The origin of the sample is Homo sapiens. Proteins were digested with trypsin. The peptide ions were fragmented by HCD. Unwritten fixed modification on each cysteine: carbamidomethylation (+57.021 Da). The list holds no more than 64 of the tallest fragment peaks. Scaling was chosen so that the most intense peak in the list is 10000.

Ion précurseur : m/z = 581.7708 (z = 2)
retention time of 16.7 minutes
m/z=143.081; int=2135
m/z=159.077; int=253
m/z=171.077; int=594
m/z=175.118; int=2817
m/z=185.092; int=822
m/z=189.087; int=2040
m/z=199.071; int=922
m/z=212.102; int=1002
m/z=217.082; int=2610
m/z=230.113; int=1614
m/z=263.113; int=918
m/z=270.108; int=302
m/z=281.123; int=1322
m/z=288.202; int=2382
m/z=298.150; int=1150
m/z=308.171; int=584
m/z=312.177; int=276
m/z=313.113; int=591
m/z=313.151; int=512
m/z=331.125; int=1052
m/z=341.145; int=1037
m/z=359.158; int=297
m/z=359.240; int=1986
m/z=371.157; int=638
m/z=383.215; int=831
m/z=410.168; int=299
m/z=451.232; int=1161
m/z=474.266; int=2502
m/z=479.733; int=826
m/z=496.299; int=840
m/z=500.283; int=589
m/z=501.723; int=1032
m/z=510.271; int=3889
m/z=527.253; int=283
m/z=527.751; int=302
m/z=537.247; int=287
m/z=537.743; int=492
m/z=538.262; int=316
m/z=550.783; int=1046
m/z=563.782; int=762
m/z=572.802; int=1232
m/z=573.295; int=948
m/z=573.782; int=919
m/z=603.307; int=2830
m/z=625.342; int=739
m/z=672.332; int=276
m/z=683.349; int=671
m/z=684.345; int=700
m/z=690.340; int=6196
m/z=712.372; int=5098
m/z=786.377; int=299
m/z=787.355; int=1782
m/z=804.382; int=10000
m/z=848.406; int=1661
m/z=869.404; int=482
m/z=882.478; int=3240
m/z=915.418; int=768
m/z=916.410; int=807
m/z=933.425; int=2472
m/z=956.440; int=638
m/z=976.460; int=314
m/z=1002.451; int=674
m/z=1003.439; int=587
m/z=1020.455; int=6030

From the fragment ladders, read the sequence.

The precursor m/z of 581.7708 at charge 2+ translates to a neutral mass of 1161.527 Da.

y series, reading in from the C-terminus, initial value water plus a proton (19.018):
y1 175.118: +156.100 = R
y2 288.202: +113.084 = L/I
y3 359.240: +71.038 = A
y4 474.266: +115.026 = D
y5 603.307: +129.041 = possibly E
y6 690.340: +87.033 = S
y7 804.382: +114.042 = N
y8 933.425: +129.043 = E
y9 1020.455: +87.030 = S
Spacing between the final y ion and MH+: 142.08 = possibly A + A

b ions, from the N-terminus, starting at a proton (1.007):
b2 143.081: +142.074 = possibly A + A
b3 230.113: +87.032 = S
b4 359.158: +129.045 = E

Together the steps give (142.074 Da)SENS(129.041 Da)DALR, with each open stretch written as its mass. L = Leu or Ile.

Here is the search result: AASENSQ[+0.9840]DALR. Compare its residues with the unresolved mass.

142.074 Da is AA, whose residues add up to 142.074.
129.041 Da is Q[+0.9840], whose residues add up to 129.043.
Whole peptide: calculated 1161.526 Da, measured 1161.527.

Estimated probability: 99%
Explained peaks:
804.38	y7
690.34	y6
1020.46	y9
603.31	y5
175.12	y1
217.08	internal SE
474.27	y4
933.43	y8
288.20	y2
143.08	b2
189.09	internal SE-CO
359.24	y3
787.36	y7-NH3
230.11	b3
331.13	internal SEN
341.15	b4-H2O
501.72	y9-H2O++
212.10	b3-H2O
199.07	internal SE-H2O
915.42	y8-H2O
1002.45	y9-H2O
313.11	internal SEN-H2O
1003.44	y9-NH3
786.38	y7-H2O
359.16	b4
537.25	y10-H2O++
672.33	y6-H2O
159.08	internal AS